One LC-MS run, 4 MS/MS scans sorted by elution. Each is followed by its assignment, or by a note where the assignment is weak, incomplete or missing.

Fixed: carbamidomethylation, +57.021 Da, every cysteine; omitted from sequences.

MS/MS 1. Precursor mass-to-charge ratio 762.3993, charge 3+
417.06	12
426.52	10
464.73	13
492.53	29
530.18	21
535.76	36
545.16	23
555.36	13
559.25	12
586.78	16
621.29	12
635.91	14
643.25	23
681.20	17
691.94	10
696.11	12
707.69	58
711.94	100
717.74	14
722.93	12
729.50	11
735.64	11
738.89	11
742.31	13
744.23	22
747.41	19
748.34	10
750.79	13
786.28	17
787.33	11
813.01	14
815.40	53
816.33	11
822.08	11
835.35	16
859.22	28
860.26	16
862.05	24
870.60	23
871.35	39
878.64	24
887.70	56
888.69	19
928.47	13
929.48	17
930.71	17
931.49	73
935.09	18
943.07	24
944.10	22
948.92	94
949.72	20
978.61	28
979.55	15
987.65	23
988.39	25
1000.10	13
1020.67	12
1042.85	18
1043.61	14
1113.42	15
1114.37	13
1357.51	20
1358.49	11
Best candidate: VGIGAFPTEQIN[+0.9840]EIGDLLQNR
Match probability: 85%
Not ruled out: VGIGAFPTEQ[+0.9840]INEIGDLLQNR - 5%
Localization is not certain.
Fragment ions under the best match:
417.06	12	y3
426.52	10	n/a
464.73	13	y8^2
492.53	29	n/a
530.18	21	y4
535.76	36	n/a
545.16	23	b6
555.36	13	n/a
559.25	12	n/a
586.78	16	y10^2
621.29	12	n/a
635.91	14	n/a
643.25	23	y5
681.20	17	n/a
691.94	10	n/a
696.11	12	n/a
707.69	58	y12^2
711.94	100	n/a
717.74	14	n/a
722.93	12	n/a
729.50	11	n/a
735.64	11	n/a
738.89	11	n/a
742.31	13	n/a
744.23	22	n/a
747.41	19	n/a
748.34	10	n/a
750.79	13	n/a
786.28	17	n/a
787.33	11	n/a
813.01	14	n/a
815.40	53	y7
816.33	11	y7 isotope
822.08	11	b16^2 or y14^2
835.35	16	n/a
859.22	28	n/a
860.26	16	n/a
862.05	24	n/a
870.60	23	n/a
871.35	39	y15^2
878.64	24	n/a
887.70	56	n/a
888.69	19	n/a
928.47	13	y8
929.48	17	n/a
930.71	17	n/a
931.49	73	n/a
935.09	18	b18^2
943.07	24	n/a
944.10	22	n/a
948.92	94	n/a
949.72	20	n/a
978.61	28	n/a
979.55	15	n/a
987.65	23	n/a
988.39	25	n/a
1000.10	13	n/a
1020.67	12	n/a
1042.85	18	n/a
1043.61	14	n/a
1113.42	15	b11
1114.37	13	n/a
1357.51	20	b13
1358.49	11	b13 isotope

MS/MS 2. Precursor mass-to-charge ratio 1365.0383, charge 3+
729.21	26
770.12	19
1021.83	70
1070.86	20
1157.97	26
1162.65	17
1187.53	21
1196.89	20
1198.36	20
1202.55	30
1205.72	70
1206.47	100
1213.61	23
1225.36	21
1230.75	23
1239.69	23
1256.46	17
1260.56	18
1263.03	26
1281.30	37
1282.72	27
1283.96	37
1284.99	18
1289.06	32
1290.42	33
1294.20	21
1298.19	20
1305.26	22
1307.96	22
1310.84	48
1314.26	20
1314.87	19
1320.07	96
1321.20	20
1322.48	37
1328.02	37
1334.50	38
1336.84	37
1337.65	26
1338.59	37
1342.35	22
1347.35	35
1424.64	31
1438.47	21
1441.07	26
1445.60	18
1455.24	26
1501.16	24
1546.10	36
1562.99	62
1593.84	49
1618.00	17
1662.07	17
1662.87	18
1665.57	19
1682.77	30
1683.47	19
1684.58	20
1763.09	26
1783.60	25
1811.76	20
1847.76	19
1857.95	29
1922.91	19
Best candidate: HLEGMSDQAIMELNLPTGIPIVYELDQNLKPTKPMR picked at isotope +1
Match probability: 55%
Not ruled out: HLEGMSDQAIMELNLPTGIPIVYELDQN[+0.9840]LKPTKPMR - 15%; HLEGMSDQAIMELNLPTGIPIVYELDQ[+0.9840]NLKPTKPMR - 10%
Fragment ions under the best match:
729.21	26	n/a
770.12	19	n/a
1021.83	70	y17^2
1070.86	20	n/a
1157.97	26	n/a
1162.65	17	n/a
1187.53	21	n/a
1196.89	20	y21-H2O^2 or b11-NH3
1198.36	20	n/a
1202.55	30	n/a
1205.72	70	y21^2
1206.47	100	n/a
1213.61	23	b11
1225.36	21	n/a
1230.75	23	n/a
1239.69	23	n/a
1256.46	17	n/a
1260.56	18	n/a
1263.03	26	n/a
1281.30	37	n/a
1282.72	27	n/a
1283.96	37	n/a
1284.99	18	n/a
1289.06	32	n/a
1290.42	33	n/a
1294.20	21	n/a
1298.19	20	n/a
1305.26	22	n/a
1307.96	22	n/a
1310.84	48	n/a
1314.26	20	n/a
1314.87	19	a12
1320.07	96	n/a
1321.20	20	n/a
1322.48	37	n/a
1328.02	37	y11
1334.50	38	n/a
1336.84	37	n/a
1337.65	26	n/a
1338.59	37	n/a
1342.35	22	n/a
1347.35	35	n/a
1424.64	31	n/a
1438.47	21	n/a
1441.07	26	y12 or b26^2
1445.60	18	n/a
1455.24	26	n/a
1501.16	24	n/a
1546.10	36	n/a
1562.99	62	n/a
1593.84	49	n/a
1618.00	17	n/a
1662.07	17	y29^2
1662.87	18	n/a
1665.57	19	n/a
1682.77	30	b30^2
1683.47	19	n/a
1684.58	20	n/a
1763.09	26	y31^2 or b16-NH3
1783.60	25	n/a
1811.76	20	n/a
1847.76	19	n/a
1857.95	29	n/a
1922.91	19	n/a

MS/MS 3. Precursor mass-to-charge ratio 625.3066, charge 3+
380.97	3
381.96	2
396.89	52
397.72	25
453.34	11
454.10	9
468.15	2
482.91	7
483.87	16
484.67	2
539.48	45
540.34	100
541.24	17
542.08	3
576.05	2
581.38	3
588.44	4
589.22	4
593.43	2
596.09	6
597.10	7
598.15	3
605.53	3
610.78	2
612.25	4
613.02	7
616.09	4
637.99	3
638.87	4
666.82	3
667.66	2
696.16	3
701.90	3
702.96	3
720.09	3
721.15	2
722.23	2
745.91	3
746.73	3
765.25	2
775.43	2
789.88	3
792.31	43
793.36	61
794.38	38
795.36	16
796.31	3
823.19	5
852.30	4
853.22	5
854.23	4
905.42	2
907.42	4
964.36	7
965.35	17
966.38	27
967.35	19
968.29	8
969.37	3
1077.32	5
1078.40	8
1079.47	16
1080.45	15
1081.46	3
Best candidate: unknown

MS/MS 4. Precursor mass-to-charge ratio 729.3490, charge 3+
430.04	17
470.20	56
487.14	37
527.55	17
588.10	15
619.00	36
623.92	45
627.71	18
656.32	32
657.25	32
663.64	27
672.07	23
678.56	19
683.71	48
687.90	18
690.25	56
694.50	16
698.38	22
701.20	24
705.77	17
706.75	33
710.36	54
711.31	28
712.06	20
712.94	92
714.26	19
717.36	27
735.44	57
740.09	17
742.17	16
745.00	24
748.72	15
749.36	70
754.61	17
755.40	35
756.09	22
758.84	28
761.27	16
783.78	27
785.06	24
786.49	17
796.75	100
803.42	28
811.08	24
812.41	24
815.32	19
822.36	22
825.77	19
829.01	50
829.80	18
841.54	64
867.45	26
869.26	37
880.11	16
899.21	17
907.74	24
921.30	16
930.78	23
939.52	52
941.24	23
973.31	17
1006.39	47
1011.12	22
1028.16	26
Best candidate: NDLQLQVQAEADGLADAEER picked at isotope +1
Match probability: 50%
Fragment ions:
430.04	17	n/a
470.20	56	n/a
487.14	37	n/a
527.55	17	n/a
588.10	15	n/a
619.00	36	n/a
623.92	45	y12^2
627.71	18	n/a
656.32	32	n/a
657.25	32	n/a
663.64	27	b12^2
672.07	23	n/a
678.56	19	n/a
683.71	48	n/a
687.90	18	y13^2
690.25	56	y6
694.50	16	n/a
698.38	22	n/a
701.20	24	n/a
705.77	17	n/a
706.75	33	n/a
710.36	54	n/a
711.31	28	n/a
712.06	20	n/a
712.94	92	n/a
714.26	19	n/a
717.36	27	n/a
735.44	57	n/a
740.09	17	n/a
742.17	16	n/a
745.00	24	n/a
748.72	15	n/a
749.36	70	n/a
754.61	17	n/a
755.40	35	n/a
756.09	22	n/a
758.84	28	n/a
761.27	16	n/a
783.78	27	n/a
785.06	24	n/a
786.49	17	n/a
796.75	100	n/a
803.42	28	y7
811.08	24	n/a
812.41	24	n/a
815.32	19	n/a
822.36	22	n/a
825.77	19	n/a
829.01	50	n/a
829.80	18	n/a
841.54	64	b16^2
867.45	26	n/a
869.26	37	n/a
880.11	16	n/a
899.21	17	n/a
907.74	24	n/a
921.30	16	n/a
930.78	23	n/a
939.52	52	b8
941.24	23	n/a
973.31	17	n/a
1006.39	47	b19^2
1011.12	22	n/a
1028.16	26	n/a

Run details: The protease used was trypsin. Fragmentation used: CID. Fragment tolerance: 0.5 m/z.